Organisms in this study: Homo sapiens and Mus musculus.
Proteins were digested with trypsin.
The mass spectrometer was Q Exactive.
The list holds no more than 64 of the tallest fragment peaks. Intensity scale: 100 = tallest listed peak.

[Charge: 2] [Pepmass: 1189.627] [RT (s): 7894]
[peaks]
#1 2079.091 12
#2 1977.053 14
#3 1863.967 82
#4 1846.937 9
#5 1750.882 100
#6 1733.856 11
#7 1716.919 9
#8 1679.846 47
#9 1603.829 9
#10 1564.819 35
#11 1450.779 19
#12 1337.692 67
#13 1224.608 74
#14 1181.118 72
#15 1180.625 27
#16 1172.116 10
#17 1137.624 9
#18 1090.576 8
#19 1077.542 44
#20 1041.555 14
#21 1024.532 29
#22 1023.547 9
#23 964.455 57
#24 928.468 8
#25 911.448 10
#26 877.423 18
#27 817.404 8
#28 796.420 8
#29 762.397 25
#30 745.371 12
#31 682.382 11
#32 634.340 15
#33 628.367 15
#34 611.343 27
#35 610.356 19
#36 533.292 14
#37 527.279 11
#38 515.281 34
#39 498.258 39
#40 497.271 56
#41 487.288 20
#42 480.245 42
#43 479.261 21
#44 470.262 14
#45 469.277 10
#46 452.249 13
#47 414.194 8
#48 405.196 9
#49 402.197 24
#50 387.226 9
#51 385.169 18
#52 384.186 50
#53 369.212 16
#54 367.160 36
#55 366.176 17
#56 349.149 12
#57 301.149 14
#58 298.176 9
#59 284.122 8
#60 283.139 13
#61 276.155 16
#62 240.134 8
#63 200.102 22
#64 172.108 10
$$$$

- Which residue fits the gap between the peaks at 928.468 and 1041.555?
  The gap comes to 113.087. The residue that fits is leucine or isoleucine (L/I), residue mass 113.084.

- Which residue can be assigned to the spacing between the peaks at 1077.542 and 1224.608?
  Gap 147.066: phenylalanine (F), residue mass 147.068.

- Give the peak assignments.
  y2 +KE at 276.155, y3 +E at 405.196, y4 +K at 533.292, y5 +T at 634.340, y6 +Q at 762.397, y7 +D at 877.423, y8 +S at 964.455, y9 +L at 1077.542, y10 +F at 1224.608, y11 +I at 1337.692, y12 +I at 1450.779, y13 +N at 1564.819, y14 +D at 1679.846, y15 +A at 1750.882, y16 +I at 1863.967, y17 +I at 1977.053, b2 +QA at 200.102, b3 +T at 301.149, b4 +T at 402.197, b5 +I at 515.281, b6 +I at 628.367, b9 +ADN at 928.468, b10 +I at 1041.555, y6-NH3 at 745.371, y15-NH3 at 1733.856, y16-NH3 at 1846.937, b3-H2O at 283.139, b3-NH3 at 284.122, b4-H2O at 384.186, b4-NH3 at 385.169, b5-H2O at 497.271, b5-NH3 at 498.258, b6-H2O at 610.356, b6-NH3 at 611.343, b7-NH3 at 682.382, b8-H2O at 796.420, b9-NH3 at 911.448, b10-H2O at 1023.547, b10-NH3 at 1024.532, a2 at 172.108, a5 at 487.288, precursor-H2O++ at 1180.625, precursor-NH3++ at 1181.118, internal-ATTI at 387.226, internal-IADN at 414.194

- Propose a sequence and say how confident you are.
  QATTIIADNIIFLSDQTKEKE (prob. 99%)

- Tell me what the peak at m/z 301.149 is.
  The peak at m/z 301.149 comes from b3, that is, the first 3 residues (QAT), charge 1+.